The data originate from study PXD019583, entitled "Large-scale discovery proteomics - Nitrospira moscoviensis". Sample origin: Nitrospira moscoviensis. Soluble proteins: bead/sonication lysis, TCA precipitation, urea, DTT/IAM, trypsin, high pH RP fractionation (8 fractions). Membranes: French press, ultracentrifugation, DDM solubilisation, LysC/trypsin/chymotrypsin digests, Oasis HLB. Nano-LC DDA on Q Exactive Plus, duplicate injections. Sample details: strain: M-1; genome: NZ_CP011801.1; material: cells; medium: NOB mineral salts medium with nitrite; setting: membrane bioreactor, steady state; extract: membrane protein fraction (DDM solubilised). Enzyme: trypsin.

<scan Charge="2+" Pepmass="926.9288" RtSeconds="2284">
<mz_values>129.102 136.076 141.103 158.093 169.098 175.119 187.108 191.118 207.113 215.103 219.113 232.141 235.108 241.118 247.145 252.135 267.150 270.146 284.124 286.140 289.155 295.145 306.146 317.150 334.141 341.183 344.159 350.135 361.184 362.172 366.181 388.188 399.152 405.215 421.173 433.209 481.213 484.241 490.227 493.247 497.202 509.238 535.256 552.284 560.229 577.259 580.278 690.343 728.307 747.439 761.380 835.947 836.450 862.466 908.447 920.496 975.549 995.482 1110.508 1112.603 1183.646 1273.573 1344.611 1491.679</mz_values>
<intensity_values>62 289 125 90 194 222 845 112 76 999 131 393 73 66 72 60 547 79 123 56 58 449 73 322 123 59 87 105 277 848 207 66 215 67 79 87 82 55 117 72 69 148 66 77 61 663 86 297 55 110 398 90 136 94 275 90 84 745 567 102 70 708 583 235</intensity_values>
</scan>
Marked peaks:
175.12: y1 +R
232.14: y2 +G
361.18: y3 +E
490.23: y4 +E
577.26: y5 +S
690.34: y6 +I
761.38: y7 +A
908.45: y8 +F
995.48: y9 +S
1110.51: y10 +D
1273.57: y11 +Y
1344.61: y12 +A
1491.68: y13 +F
215.10: b2 +DV
362.17: b3 +F
509.24: b4 +F
580.28: b5 +A
158.09: y1-NH3
560.23: y5-NH3
344.16: b3-H2O
187.11: a2
552.28: a5
191.12: internal FA-CO
207.11: internal AY-CO
219.11: internal FA
235.11: internal AY
247.15: internal VF
267.15: internal FF-CO
295.15: internal FF
306.15: internal SFA
350.14: internal AYD
366.18: internal FFA
421.17: internal DSFA
497.20: internal FAYD
136.08: Imm-Y
Candidate: DVFFAYDSFAISEEGR (99%)
Modifications: none; Chemical formula: C85H117N19O28; Calculated mass: 1851.8315 Da; Precursor mass error: +6.2 ppm; Explained intensity: 79%; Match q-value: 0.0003; Protein match: Peptidoglycan-associated protein (pal, A0A0K2GHI3); Species: Nitrospira moscoviensis; Measured neutral mass: 1851.843 Da; Order not shown by the fragments: D1-V2